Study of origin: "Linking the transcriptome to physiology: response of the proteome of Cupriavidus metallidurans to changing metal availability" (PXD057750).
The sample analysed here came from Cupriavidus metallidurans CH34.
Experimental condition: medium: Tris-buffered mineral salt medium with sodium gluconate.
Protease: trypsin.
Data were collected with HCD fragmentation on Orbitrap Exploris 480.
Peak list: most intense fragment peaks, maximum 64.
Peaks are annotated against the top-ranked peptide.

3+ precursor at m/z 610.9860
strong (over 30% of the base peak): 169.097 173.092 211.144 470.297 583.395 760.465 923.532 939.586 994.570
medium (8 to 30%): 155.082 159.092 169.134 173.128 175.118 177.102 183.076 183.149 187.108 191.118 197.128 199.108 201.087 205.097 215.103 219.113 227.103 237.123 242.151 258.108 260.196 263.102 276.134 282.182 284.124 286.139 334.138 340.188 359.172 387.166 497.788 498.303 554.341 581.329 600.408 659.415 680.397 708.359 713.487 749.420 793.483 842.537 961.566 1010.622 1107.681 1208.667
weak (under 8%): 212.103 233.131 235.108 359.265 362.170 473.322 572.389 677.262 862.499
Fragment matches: 175.118 (y1+) | 473.322 (y3+) | 572.389 (y4+) | 659.415 (y5+) | 760.465 (y6+) | 923.532 (y7+) | 994.570 (y8+) | 497.788 (y8++) | 1208.667 (y10+) | 201.087 (b2+) | 258.108 (b3+) | 183.076 (b2-H2O+) | 387.166 (b4-H2O+) | 173.092 (a2+) | 276.134 (internal AGF) | 286.139 (internal DVA) | 334.138 (internal AFD) | 362.170 (internal FDV)
Leading candidate: EAGFAFDVAYTSVLK[Carbamidomethyl]R - likely, 70%
Measured neutral mass: 1829.936 Da